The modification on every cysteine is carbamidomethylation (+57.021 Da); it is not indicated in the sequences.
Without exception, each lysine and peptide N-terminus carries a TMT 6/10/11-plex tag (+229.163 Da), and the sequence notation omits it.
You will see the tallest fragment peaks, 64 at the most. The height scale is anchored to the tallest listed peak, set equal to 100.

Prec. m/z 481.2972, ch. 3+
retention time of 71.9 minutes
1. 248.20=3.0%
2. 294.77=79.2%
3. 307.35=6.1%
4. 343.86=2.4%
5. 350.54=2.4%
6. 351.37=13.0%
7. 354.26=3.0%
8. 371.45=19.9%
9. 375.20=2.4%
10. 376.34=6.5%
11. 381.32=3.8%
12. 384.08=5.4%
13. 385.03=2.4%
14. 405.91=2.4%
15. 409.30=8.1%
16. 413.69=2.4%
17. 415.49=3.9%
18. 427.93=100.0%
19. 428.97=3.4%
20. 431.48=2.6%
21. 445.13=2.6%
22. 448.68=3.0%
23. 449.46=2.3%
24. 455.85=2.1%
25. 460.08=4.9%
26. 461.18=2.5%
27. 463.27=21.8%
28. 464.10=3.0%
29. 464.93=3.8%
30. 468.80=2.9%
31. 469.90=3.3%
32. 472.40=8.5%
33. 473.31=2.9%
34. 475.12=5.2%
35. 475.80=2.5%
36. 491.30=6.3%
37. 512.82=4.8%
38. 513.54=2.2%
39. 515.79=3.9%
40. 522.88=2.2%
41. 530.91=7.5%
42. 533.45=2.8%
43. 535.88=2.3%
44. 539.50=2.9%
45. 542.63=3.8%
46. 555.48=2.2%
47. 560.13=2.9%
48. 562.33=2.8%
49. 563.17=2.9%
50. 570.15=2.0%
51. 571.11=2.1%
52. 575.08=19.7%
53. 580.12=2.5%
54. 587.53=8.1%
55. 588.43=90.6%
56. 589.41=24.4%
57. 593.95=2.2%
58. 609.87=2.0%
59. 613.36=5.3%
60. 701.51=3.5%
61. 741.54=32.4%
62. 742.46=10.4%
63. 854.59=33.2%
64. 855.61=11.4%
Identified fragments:
376.34,y1+
491.30,y2+
588.43,y3+
294.77,y3++
701.51,y4+
351.37,y4++
613.36,b4+
741.54,b5+
371.45,b5++
854.59,b6+
427.93,b6++
589.41,y3+ iso1
742.46,b5+ iso1
855.61,b6+ iso1
Proposed peptide: LQAAQLPDK, 99%
Modified residues: only the fixed ones
Elemental formula: C59[13C]8H114N14[15N]2O18
Calculated monoisotopic mass: 1440.8706 Da
Cleavages seen: 5 of 8
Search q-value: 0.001
Taxon: Mus musculus
Observed mass: 1440.870 Da
Order not shown by the fragments: L1-A4

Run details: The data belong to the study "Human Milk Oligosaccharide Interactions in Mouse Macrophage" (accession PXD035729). Source species: Mus musculus. Cleavage enzyme: trypsin. Method used for fragmentation: CID. Low-resolution MS/MS; allow 0.5 m/z on fragment masses.